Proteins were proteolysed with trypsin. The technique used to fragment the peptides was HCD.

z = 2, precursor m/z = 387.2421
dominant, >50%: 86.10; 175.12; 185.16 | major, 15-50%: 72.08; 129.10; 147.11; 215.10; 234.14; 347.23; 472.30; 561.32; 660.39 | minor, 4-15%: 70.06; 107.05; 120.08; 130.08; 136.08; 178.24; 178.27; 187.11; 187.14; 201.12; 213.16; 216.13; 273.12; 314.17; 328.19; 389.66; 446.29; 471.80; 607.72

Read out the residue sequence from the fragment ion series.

The neutral mass is 772.470 Da for the 2+ precursor at m/z 387.2421.

y series from the C-terminal end, starting value H2O + H+ (19.018):
y1 147.11: +128.09 = K
y2 234.14: +87.03 = S
y3 347.23: +113.09 = L/I
y4 446.29: +99.06 = V
y5 561.32: +115.03 = D
y6 660.39: +99.07 = V
Whole peptide (MH+) minus the last y ion: 113.09 = L/I

Reading the b ions from the N-terminus, with a proton (1.007) as the start:
b2 213.16: +212.15 = a gap that could be L/I + V
b3 328.19: +115.03 = D

The matched peptide reads IVDVLSK and has a calculated mass of 772.469 Da. The masses do not tell L from I, so that choice is not read from the ladders.

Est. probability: 0.99
Fragment matches: 72.08 immonium V; 86.10 immonium L/I; 129.10 y1-H2O; 130.08 y1-NH3; 147.11 y1; 185.16 a2; 187.11 int. VD-CO; 201.12 int. LS; 213.16 b2; 215.10 int. VD; 216.13 y2-H2O; 234.14 y2; 314.17 int. VDV; 328.19 b3; 347.23 y3; 446.29 y4; 561.32 y5; 660.39 y6